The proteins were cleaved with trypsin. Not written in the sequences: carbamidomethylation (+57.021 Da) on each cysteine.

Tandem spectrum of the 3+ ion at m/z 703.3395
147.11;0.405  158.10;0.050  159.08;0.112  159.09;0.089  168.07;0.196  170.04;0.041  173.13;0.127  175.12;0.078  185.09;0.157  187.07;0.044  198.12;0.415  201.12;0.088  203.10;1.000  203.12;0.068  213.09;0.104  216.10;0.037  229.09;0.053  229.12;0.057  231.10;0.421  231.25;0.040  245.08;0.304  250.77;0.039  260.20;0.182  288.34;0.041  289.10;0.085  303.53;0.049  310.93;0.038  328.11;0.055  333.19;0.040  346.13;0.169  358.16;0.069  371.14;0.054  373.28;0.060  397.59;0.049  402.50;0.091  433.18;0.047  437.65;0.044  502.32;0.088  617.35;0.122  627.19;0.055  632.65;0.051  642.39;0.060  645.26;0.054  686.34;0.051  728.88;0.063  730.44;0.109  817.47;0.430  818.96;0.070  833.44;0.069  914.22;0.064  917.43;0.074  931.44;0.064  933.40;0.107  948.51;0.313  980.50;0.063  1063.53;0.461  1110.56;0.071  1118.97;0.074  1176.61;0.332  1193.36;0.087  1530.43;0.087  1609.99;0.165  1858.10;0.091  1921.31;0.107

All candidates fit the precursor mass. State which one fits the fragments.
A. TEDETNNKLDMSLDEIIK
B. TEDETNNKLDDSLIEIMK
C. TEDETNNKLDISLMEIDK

A fits best. Matched ions (b and y): 12 for A, 6 for B and 6 for C.

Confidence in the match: 0.99
Assigned peaks: y1 (147.11), y2 (260.20), y3 (373.28), y4 (502.32), y5 (617.35), y6 (730.44), y7 (817.47), y8 (948.51), y9 (1063.53), y10 (1176.61), b2 (231.10), b3 (346.13), b2-H2O (213.09), b3-H2O (328.11), a2 (203.10), int SL-CO (173.13), int SL (201.12), int TN (216.10), int NN (229.09), int LD (229.12), int ED (245.08), int LDE (358.16)